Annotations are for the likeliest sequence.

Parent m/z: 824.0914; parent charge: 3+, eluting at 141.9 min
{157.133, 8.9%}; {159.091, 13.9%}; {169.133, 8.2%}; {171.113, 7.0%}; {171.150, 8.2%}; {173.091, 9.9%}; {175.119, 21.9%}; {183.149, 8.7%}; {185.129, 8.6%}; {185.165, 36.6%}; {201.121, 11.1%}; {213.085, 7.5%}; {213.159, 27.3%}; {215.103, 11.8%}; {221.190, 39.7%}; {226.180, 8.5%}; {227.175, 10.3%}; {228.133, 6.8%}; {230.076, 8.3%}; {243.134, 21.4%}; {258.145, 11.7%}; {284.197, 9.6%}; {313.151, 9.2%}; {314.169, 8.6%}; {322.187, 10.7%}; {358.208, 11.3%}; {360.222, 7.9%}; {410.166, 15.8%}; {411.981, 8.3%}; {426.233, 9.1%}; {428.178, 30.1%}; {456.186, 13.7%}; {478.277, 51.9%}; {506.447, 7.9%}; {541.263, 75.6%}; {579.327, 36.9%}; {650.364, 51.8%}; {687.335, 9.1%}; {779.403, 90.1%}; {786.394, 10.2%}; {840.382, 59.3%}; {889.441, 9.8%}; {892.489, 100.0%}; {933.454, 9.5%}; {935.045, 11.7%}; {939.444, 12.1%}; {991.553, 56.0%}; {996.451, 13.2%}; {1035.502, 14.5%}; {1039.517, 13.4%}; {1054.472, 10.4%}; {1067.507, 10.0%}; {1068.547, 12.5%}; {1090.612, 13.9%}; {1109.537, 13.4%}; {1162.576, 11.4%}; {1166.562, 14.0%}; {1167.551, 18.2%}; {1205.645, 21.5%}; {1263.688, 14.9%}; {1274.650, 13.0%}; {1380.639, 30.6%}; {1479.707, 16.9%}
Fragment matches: y1 = 175.119; y2 = 322.187; y4 = 478.277; y5 = 579.327; y6 = 650.364; y7 = 779.403; y8 = 892.489; y9 = 991.553; y10 = 1090.612; y11 = 1205.645; b2 = 213.085; b4 = 428.178; b5 = 541.263; b9 = 996.451; b10 = 1109.537; b11 = 1166.562; b13 = 1380.639; b14 = 1479.707; b4-H2O = 410.166; int(LG) = 171.113; int(AT) = 173.091; int(VI-CO) = 185.165; int(VI) = 213.159; int(VD) = 215.103; int(IE) = 243.134; int(TGV) = 258.145; int(PSQ) = 313.151; int(VDV) = 314.169; int(PSQI) = 426.233; int(PWGD) = 456.186; immonium W = 159.091
ID: DPSQIPWGDLGVDVVIEATGVFR
Estimated probability: 0.99
Alternatives: -
Modified residues: none
Elemental formula: C112H172N28O35
Theoretical neutral mass: 2469.2540 Da
Precursor error: -0.7 ppm
Share of listed intensity explained: 67%
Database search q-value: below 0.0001
From protein: Glyceraldehyde-3-phosphate dehydrogenase (gap, O67161)
Organism: Aquifex aeolicus
Neutral mass: 2469.252 Da
Residues the ladder does not order: D1-P2, S3-Q4, P6-D9, G20-V21

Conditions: The sample comes from Aquifex aeolicus. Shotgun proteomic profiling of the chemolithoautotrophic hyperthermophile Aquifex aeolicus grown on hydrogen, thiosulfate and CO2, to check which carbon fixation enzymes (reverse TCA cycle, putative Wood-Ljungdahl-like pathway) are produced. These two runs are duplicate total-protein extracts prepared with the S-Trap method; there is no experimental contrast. Sample details: strain: VF5; material: cells; medium: SME mineral medium with H2/CO2 and thiosulfate; time: late exponential phase; extract: soluble fraction. The protease used was trypsin. MS/MS on Q Exactive, fragmentation by HCD.